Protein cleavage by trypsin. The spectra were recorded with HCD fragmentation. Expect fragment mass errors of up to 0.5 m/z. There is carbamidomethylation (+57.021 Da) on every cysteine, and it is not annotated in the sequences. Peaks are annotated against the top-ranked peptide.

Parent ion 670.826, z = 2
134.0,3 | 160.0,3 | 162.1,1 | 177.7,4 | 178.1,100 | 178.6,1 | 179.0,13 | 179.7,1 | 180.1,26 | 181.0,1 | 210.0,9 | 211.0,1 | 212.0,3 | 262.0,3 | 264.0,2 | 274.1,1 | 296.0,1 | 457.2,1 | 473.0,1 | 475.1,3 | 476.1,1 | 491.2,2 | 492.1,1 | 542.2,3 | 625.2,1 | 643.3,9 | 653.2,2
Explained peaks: none
Hits: {"AAAEEEITHDVR": "low, 60%"}